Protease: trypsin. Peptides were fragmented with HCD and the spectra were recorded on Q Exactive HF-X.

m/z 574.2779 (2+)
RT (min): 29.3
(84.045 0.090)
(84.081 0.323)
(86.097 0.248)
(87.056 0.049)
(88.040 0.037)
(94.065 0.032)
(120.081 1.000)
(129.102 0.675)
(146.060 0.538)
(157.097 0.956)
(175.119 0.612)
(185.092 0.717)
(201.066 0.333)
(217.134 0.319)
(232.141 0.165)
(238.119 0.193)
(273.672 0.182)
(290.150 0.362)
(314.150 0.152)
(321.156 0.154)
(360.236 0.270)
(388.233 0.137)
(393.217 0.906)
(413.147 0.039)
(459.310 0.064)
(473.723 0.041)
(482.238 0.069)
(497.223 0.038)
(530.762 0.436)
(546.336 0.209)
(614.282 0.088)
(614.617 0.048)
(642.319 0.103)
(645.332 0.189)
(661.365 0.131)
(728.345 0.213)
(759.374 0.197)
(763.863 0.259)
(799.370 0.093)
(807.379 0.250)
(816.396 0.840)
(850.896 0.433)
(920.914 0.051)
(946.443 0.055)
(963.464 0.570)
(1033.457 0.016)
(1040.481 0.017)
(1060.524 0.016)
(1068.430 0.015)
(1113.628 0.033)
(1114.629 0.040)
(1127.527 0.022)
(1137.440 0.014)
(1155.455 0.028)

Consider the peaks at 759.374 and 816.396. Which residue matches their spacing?
gap=57.022; residue=glycine (G); residue mass=57.021

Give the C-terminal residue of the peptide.
Arginine, written R.

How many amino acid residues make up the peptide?
It contains 10 residues.

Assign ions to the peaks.
| m/z | ion |
|---|---|
| 120.081 | imm F |
| 157.097 | a2 |
| 816.396 | y7 |
| 185.092 | b2 |
| 175.119 | y1 |
| 963.464 | y8 |
| 530.762 | y9(2+) |
| 759.374 | y6 |
| 645.332 | y5 |
| 314.150 | b3-18 |
| 388.233 | y3 |
| 799.370 | y7-17 |
| 84.045 | imm E-18 |
| 482.238 | y8(2+) |
| 946.443 | y8-17 |
| 87.056 | imm N |
| 473.723 | y8-17(2+) |
| 1060.524 | y9 |

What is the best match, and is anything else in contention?
SPFGNQENVR
Certainty: 99%
Also possible: nothing close

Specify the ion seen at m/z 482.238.
The peak at m/z 482.238 belongs to y8(2+), i.e. the last 8 residues (FGNQENVR), charge 2+.